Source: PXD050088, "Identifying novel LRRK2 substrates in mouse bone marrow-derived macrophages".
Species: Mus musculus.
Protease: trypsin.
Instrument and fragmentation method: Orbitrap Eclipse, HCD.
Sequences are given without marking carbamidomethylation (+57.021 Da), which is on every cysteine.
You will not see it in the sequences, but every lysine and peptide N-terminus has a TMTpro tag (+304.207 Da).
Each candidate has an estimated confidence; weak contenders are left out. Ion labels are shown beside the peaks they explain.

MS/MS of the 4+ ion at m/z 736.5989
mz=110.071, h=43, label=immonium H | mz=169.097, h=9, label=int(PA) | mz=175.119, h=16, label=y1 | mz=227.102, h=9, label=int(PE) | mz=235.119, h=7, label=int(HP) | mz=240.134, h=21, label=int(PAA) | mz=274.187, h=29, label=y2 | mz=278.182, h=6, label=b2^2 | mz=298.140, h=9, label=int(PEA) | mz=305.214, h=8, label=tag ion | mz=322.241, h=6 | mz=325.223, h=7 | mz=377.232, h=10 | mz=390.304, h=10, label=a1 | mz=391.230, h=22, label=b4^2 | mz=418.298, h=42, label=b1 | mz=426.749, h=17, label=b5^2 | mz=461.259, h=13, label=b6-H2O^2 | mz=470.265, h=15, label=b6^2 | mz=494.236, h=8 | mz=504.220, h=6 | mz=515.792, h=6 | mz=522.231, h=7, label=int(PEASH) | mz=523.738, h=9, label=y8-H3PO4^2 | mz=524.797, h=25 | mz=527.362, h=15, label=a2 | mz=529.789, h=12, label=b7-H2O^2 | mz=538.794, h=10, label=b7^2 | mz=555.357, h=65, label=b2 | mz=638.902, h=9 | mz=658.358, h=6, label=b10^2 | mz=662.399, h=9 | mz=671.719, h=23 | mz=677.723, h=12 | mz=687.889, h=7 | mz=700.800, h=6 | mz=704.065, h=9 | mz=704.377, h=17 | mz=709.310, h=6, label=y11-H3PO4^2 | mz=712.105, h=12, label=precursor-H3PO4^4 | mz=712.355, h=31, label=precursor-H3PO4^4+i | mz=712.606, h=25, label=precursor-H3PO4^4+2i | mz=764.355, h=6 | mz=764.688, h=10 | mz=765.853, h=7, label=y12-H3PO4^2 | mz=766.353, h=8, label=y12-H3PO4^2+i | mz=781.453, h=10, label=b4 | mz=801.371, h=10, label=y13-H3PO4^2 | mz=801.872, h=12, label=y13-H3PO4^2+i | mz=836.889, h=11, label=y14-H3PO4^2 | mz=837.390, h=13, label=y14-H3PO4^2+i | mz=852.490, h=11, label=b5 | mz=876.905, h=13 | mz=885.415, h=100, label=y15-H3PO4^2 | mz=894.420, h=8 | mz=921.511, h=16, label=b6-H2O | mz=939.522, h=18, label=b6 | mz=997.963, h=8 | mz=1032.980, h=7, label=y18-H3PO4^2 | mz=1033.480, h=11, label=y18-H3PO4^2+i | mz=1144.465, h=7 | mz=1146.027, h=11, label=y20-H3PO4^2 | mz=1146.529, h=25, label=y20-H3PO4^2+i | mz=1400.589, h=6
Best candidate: IHPEASHPAAIQQDS(+79.97)CEEREVR (prob. 99%)
Theoretical neutral mass: 2942.3667 Da | Share of listed intensity explained: 77% | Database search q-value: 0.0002 | From protein: Protein Niban 1 (Niban1, Q3UW53) | Location: 741-762 | Taxon: Mus musculus